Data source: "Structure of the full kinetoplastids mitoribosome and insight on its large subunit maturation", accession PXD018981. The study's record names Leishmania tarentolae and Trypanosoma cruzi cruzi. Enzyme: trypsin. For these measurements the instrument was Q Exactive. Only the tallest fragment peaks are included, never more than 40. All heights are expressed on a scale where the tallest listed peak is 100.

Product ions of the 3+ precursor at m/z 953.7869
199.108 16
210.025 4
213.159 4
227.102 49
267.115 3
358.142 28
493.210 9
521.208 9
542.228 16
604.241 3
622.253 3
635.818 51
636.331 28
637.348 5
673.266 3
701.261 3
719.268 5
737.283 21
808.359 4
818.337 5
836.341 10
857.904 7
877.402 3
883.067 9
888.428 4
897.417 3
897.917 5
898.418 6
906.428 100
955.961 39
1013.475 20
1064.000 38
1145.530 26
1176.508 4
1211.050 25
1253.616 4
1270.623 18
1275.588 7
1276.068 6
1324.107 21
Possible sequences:
1. VIPEMYTDVPPMTDPERHDFSNIR | 0.90
PTMs: none; Chemical formula: C125H191N33O40S2; Monoisotopic mass: 2858.3368 Da; Error: +0.7 ppm; Neutral mass: 2858.339 Da; Order taken from the database: V1-I2, P3-E4, P11-D14, P15-R17, H18-R24
What each peak is: int. PE-CO at 199.108, b2 at 213.159, int. PE at 227.102, int. PEM at 358.142, int. PEMY at 521.208, int. PPMTD at 542.228, int. PEMYT at 622.253, y10 2+ at 635.818, int. PEMYTD at 737.283, y14 2+ at 857.904, y22 3+ at 883.067, y7 at 888.428, y15-H2O 2+ at 897.417, y15-NH3 2+ at 897.917, y15-NH3 2+ isotope at 898.418, y15 2+ at 906.428, y16 2+ at 955.961, y17 2+ at 1013.475, y18 2+ at 1064.000, y19 2+ at 1145.530, y20 2+ at 1211.050, y10 at 1270.623, y22 2+ at 1324.107